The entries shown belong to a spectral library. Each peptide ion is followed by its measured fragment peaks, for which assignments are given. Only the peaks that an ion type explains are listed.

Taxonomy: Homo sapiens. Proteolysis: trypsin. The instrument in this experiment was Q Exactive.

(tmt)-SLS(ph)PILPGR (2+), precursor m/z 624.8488
175.119(8) (y1+)
230.170(12) (whole tag)
289.206(1) (a1+)
312.166(8) (y3-NH3+)
317.201(5) (b1+)
329.192(12) (y3+)
430.286(4) (b2+)
442.276(5) (y4+)
499.306(26) (b3-H3PO4+)
575.859(100) (precursor-H3PO4++)
615.839(3) (precursor-H2O++)
652.412(23) (y6+)
709.442(6) (b5-H3PO4+)
721.434(2) (y7-H3PO4+)
822.527(6) (b6-H3PO4+)
Match confidence: near certain

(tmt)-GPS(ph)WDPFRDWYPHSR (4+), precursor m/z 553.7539
110.072(4) (immonium H)
136.076(55) (immonium Y)
159.092(18) (immonium W)
175.119(11) (y1+)
200.108(7) (y3++)
230.170(8) (whole tag)
235.118(13) (internal-PH)
239.630(2) (y4-H2O++)
245.126(2) (y2-NH3+)
248.634(34) (y4++)
262.150(15) (y2+)
287.191(15) (b1+)
382.182(3) (y3-NH3+)
399.209(31) (y3+)
419.203(20) (internal-FRD)
453.265(12) (b3-H3PO4+)
454.220(10) (y10+++)
479.236(6) (y4-NH3+)
496.262(100) (y4+)
516.255(22) (internal-DPFR)
632.301(10) (y9++)
635.313(53) (b9-H3PO4++)
639.346(8) (b4-H3PO4+)
659.325(5) (y5+)
672.322(8) (y10-NH3++)
680.829(86) (y10++)
684.301(6) (b9++)
702.333(17) (internal-PFRDW)
728.353(30) (b10-H3PO4++)
754.370(65) (b5-H3PO4+)
809.884(16) (b11-H3PO4++)
865.394(15) (internal-PFRDWY)
960.424(3) (y7+)
Match confidence: near certain

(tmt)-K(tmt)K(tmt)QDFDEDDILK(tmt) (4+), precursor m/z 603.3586
230.171(14) (whole tag)
376.277(55) (y1+)
396.597(36) (b4+++)
483.963(32) (b6+++)
489.362(70) (y2+)
526.978(7) (b7+++)
565.320(23) (b8+++)
594.397(15) (b4++)
598.855(8) (precursor-H2O++++)
599.108(6) (precursor-H2O++++ iso1)
717.475(10) (y4+)
725.438(16) (b6++)
832.498(4) (y5+)
847.475(13) (b8++)
895.981(5) (b9-H2O++)
904.988(100) (b9++)
961.536(11) (y6+)
Match confidence: near certain